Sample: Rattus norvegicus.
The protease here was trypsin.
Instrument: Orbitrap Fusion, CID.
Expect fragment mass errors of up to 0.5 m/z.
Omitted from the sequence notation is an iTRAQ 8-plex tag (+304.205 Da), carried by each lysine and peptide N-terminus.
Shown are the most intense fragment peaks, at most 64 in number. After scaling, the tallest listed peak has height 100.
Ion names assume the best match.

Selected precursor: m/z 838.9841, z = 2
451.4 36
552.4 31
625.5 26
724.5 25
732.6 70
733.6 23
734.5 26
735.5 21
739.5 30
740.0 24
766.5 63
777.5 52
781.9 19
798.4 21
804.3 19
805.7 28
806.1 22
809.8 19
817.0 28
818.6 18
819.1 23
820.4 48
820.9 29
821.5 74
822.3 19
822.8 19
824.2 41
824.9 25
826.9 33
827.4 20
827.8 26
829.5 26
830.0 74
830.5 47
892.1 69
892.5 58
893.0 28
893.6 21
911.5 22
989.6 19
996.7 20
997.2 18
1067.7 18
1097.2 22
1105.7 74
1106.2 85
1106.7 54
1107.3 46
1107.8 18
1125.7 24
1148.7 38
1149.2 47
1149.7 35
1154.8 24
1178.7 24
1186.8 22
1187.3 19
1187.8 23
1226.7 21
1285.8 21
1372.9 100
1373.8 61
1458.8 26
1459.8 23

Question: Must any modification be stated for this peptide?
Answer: No modification to report.

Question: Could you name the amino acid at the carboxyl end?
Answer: K, lysine.

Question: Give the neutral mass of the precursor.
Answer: A neutral mass of 1675.954 Da follows from (m/z − 1.00728) × 2.

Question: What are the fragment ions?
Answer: 451.4 -> y1 +K; 552.4 -> y2 +T; 766.5 -> y4 +TL; 1067.7 -> y7 +STL; 1154.8 -> y8 +S; 1285.8 -> y9 +M; 798.4 -> b5; 911.5 -> b6 +L; 1125.7 -> b8 +TL; 1226.7 -> b9 +T; 830.0 -> prec-H2O^2

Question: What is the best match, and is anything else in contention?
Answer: {"SMSSTLTLTK": "very high"}

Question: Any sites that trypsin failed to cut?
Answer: None were missed.

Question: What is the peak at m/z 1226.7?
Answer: m/z 1226.7 = b9; the first 9 residues (SMSSTLTLT), charge 1+.